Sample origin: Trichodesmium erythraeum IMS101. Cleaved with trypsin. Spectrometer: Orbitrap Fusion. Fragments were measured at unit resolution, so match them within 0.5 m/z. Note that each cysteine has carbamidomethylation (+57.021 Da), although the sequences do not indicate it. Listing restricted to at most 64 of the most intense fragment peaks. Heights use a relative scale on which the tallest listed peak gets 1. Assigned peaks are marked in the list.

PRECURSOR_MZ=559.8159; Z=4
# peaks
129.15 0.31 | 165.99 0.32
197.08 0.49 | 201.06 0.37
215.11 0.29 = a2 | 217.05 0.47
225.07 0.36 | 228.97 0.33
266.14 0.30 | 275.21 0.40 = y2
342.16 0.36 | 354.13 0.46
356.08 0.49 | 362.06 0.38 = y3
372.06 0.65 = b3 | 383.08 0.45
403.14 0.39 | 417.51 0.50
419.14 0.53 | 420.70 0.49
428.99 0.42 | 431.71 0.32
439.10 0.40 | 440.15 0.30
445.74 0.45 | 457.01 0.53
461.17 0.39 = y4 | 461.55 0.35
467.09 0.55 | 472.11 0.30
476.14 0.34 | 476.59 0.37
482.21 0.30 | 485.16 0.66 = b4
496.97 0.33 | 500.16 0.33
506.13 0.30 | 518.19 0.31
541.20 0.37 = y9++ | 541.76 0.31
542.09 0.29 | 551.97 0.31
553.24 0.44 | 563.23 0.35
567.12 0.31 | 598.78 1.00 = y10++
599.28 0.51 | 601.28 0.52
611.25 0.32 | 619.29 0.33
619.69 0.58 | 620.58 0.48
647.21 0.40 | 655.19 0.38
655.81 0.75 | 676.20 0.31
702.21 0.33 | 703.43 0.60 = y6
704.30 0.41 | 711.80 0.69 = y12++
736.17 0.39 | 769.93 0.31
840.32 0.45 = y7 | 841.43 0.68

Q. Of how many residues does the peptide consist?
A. 19 residues in total.

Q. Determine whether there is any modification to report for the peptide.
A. Modifications to report: none.

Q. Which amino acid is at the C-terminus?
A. That is lysine (K).

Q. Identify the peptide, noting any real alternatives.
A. EIELITDLLDLQHLEVSKK (0.99)

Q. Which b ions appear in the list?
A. b3 and b4.

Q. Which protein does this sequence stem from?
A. histidine kinase (Tery_4749, Q10VL9), residues 610 to 628.

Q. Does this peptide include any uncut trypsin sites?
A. 1, C-terminal to K18.

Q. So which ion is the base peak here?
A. That's y10++ at m/z 598.78, in other words the last 10 residues (DLQHLEVSKK), charge 2+.